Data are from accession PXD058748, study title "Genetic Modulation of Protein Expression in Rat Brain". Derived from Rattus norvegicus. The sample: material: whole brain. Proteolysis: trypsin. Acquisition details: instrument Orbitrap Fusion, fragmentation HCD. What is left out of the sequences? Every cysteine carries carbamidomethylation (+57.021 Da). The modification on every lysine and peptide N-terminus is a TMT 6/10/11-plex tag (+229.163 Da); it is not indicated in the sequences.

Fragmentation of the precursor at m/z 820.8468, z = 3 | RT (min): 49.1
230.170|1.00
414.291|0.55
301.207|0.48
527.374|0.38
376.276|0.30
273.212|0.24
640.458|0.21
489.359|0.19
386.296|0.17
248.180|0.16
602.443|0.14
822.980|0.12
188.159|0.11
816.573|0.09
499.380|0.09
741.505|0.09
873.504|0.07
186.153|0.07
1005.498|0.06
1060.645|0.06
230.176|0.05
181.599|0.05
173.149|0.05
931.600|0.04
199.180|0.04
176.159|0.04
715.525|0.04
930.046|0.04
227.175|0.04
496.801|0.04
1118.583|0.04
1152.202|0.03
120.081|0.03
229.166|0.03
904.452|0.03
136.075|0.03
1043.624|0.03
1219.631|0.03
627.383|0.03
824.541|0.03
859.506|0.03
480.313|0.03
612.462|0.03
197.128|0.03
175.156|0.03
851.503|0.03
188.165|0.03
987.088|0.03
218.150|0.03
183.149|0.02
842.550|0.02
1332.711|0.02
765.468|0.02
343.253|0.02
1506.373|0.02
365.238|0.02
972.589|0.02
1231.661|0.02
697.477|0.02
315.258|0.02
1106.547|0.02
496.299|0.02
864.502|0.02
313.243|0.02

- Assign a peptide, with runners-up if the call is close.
  ALLLTTSNKEDTLLLK, probability 99%

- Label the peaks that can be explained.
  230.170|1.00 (whole tag)
414.291|0.55 (b2)
301.207|0.48 (b1)
527.374|0.38 (b3)
376.276|0.30 (y1)
273.212|0.24 (a1)
640.458|0.21 (b4)
489.359|0.19 (y2)
386.296|0.17 (a2)
248.180|0.16 (n/a)
602.443|0.14 (y3)
822.980|0.12 (b11++)
188.159|0.11 (n/a)
816.573|0.09 (y5)
499.380|0.09 (a3)
741.505|0.09 (b5)
873.504|0.07 (b12++)
186.153|0.07 (n/a)
1005.498|0.06 (n/a)
1060.645|0.06 (y7)
230.176|0.05 (n/a)
181.599|0.05 (n/a)
173.149|0.05 (n/a)
931.600|0.04 (y6)
199.180|0.04 (int(LL-CO))
176.159|0.04 (n/a)
715.525|0.04 (y4)
930.046|0.04 (b13++)
227.175|0.04 (int(LL))
496.801|0.04 (n/a)
1118.583|0.04 (n/a)
1152.202|0.03 (n/a)
120.081|0.03 (n/a)
229.166|0.03 (n/a)
904.452|0.03 (n/a)
136.075|0.03 (n/a)
1043.624|0.03 (b8)
1219.631|0.03 (n/a)
627.383|0.03 (n/a)
824.541|0.03 (b6-H2O)
859.506|0.03 (n/a)
480.313|0.03 (n/a)
612.462|0.03 (a4)
197.128|0.03 (n/a)
175.156|0.03 (n/a)
851.503|0.03 (y11-H2O++)
188.165|0.03 (n/a)
987.088|0.03 (n/a)
218.150|0.03 (n/a)
183.149|0.02 (n/a)
842.550|0.02 (b6)
1332.711|0.02 (n/a)
765.468|0.02 (b10++)
343.253|0.02 (n/a)
1506.373|0.02 (n/a)
365.238|0.02 (n/a)
972.589|0.02 (n/a)
1231.661|0.02 (n/a)
697.477|0.02 (n/a)
315.258|0.02 (n/a)
1106.547|0.02 (n/a)
496.299|0.02 (n/a)
864.502|0.02 (b12-H2O++)
313.243|0.02 (n/a)